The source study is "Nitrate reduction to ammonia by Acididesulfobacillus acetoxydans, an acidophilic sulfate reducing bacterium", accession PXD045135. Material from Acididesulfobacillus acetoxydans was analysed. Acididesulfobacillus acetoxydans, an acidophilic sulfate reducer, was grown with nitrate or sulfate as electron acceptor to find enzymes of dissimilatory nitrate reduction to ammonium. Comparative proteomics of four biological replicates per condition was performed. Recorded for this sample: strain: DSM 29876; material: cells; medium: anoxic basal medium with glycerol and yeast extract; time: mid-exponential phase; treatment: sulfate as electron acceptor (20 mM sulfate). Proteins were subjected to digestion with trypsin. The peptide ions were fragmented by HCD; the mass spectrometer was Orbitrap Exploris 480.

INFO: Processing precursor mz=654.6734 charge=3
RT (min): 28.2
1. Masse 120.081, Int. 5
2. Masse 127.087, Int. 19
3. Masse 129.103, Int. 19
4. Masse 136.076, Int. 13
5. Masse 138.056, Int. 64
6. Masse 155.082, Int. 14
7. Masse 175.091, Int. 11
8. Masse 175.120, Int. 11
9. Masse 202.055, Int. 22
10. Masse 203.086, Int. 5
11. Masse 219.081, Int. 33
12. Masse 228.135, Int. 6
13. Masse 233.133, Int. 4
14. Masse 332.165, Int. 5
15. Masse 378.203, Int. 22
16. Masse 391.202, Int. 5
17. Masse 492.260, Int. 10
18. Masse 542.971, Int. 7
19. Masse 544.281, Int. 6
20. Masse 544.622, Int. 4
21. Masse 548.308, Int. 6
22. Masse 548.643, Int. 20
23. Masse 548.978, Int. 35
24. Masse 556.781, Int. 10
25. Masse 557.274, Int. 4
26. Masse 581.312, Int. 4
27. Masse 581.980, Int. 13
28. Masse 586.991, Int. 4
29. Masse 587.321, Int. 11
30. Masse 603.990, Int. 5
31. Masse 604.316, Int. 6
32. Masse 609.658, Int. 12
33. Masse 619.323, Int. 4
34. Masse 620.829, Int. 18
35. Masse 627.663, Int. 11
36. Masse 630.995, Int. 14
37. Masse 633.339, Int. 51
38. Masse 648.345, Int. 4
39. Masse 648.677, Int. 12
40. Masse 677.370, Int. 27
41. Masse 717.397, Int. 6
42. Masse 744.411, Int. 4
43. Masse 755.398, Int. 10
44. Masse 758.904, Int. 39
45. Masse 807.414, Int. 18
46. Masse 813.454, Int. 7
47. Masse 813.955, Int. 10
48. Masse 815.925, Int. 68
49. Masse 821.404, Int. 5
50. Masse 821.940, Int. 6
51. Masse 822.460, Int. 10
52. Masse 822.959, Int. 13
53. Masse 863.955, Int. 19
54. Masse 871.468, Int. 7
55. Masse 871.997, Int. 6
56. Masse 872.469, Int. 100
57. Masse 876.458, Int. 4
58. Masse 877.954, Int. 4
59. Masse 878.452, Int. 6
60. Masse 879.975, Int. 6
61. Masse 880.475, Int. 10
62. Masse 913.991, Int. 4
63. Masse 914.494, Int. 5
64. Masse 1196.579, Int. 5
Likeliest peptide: AM[+15.9949]LNYLKELDFNRYR (0.99)
Modified residues: oxidation on M2
Chemical formula: C88H136N24O25S
Theoretical neutral mass: 1960.9829 Da
Precursor mass error: +7.9 ppm
Share of listed intensity explained: 55%
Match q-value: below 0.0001
Protein match: Small ribosomal subunit protein uS15 (rpsO, A0A8S0VY29)
Organism: Acididesulfobacillus acetoxydans
Fragment annotation:
175.12	y1
755.40	y5
378.20	y5++
492.26	y7++
556.78	y8++
620.83	y9++
677.37	y10++
758.90	y11++
815.93	y12++
872.47	y13++
581.98	y13+++
631.00	y14+++
219.08	b2
332.17	b3
807.41	y12-NH3++
863.96	y13-NH3++
155.08	b2-CH4SO
633.34	prec-CH4SO+++
228.14	int(LN)
391.20	int(LNY)
120.08	immonium F
136.08	immonium Y